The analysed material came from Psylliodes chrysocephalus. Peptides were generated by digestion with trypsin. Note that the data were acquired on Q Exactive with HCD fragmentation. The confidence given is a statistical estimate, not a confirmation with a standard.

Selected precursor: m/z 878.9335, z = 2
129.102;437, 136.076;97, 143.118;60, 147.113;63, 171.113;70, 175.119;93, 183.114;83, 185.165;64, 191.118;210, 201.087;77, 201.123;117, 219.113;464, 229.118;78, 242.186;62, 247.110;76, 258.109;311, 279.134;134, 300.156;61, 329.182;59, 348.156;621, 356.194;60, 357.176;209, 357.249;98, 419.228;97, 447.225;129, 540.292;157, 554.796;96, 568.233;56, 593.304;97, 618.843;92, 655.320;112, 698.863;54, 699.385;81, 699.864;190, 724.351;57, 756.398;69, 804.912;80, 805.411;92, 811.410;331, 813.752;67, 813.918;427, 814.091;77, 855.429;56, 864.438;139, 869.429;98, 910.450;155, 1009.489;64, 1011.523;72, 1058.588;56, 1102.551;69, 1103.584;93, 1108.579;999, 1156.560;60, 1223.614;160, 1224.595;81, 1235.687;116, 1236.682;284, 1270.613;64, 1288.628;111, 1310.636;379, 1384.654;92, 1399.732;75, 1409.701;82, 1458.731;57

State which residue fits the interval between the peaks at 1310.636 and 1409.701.
The interval measures 99.065 and matches valine (V), residue mass 99.068.

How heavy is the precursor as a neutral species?
1755.852 Da, found by subtracting 1.00728 from the m/z and multiplying the difference by 2.

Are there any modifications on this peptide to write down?
Modifications to report: none.

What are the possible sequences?
FAEVSDPTVGVDFFAR
Conf.: high

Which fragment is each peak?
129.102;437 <?>, 136.076;97 <?>, 143.118;60 <?>, 147.113;63 <?>, 171.113;70 <?>, 175.119;93 <y1>, 183.114;83 <int(TV-H2O)>, 185.165;64 <?>, 191.118;210 <a2>, 201.087;77 <int(AE)>, 201.123;117 <int(TV)>, 219.113;464 <b2>, 229.118;78 <int(EV)>, 242.186;62 <?>, 247.110;76 <?>, 258.109;311 <?>, 279.134;134 <?>, 300.156;61 <int(AEV)>, 329.182;59 <?>, 348.156;621 <b3>, 356.194;60 <?>, 357.176;209 <?>, 357.249;98 <?>, 419.228;97 <a4>, 447.225;129 <b4>, 540.292;157 <y4>, 554.796;96 <y10²⁺>, 568.233;56 <?>, 593.304;97 <?>, 618.843;92 <?>, 655.320;112 <y5>, 698.863;54 <?>, 699.385;81 <?>, 699.864;190 <?>, 724.351;57 <?>, 756.398;69 <?>, 804.912;80 <?>, 805.411;92 <?>, 811.410;331 <y7>, 813.752;67 <?>, 813.918;427 <?>, 814.091;77 <?>, 855.429;56 <?>, 864.438;139 <?>, 869.429;98 <?>, 910.450;155 <?>, 1009.489;64 <?>, 1011.523;72 <y9>, 1058.588;56 <?>, 1102.551;69 <b11>, 1103.584;93 <?>, 1108.579;999 <y10>, 1156.560;60 <?>, 1223.614;160 <y11>, 1224.595;81 <?>, 1235.687;116 <?>, 1236.682;284 <?>, 1270.613;64 <?>, 1288.628;111 <?>, 1310.636;379 <y12>, 1384.654;92 <?>, 1399.732;75 <?>, 1409.701;82 <y13>, 1458.731;57 <?>

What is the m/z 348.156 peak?
The peak at m/z 348.156 is b3: the first 3 residues (FAE), charge 1+.